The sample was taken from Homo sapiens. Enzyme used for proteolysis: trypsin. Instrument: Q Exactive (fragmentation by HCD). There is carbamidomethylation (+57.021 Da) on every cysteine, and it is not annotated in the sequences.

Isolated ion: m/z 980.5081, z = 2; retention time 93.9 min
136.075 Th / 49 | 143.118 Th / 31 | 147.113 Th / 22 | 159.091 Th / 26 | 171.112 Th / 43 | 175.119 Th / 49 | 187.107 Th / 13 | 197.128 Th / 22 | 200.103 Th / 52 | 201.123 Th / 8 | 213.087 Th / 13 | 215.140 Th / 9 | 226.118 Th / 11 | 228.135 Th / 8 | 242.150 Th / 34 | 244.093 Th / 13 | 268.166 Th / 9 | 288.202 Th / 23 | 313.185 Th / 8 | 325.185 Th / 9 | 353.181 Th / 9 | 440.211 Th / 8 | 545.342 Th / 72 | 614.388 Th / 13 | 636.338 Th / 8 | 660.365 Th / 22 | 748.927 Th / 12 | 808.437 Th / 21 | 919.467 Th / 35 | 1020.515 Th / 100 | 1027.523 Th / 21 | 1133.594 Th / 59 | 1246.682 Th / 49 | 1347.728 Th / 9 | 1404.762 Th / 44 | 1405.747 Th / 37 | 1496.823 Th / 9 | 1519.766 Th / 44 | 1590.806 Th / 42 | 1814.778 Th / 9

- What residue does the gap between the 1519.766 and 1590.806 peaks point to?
  Here the gap is 71.040, a match for alanine (A) with its residue mass of 71.037.

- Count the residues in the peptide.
  It has 19 residues.

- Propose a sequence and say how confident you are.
  GLAQADGTLITCVDSGILR
Estimated confidence: fairly high, 90%

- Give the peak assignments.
  y9	1020.515
y5	545.342
y10	1133.594
internal AQ	200.103
y11	1246.682
y1	175.119
y14	1519.766
y13	1404.762
b2	171.112
y15	1590.806
y8	919.467
b3	242.150
a2	143.118
y2	288.202
y6	660.365
internal TL-H2O	197.128
internal ADG	244.093
b4-NH3	353.181
internal TL	215.140
y12	1347.728
internal LAQ	313.185

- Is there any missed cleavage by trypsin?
  Missed sites: 0.

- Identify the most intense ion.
  The peak at m/z 1020.515 is the ion y9, which here means the last 9 residues (TCVDSGILR), charge 1+.

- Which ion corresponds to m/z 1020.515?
  For m/z 1020.515, the assignment is y9: the last 9 residues (TCVDSGILR), charge 1+.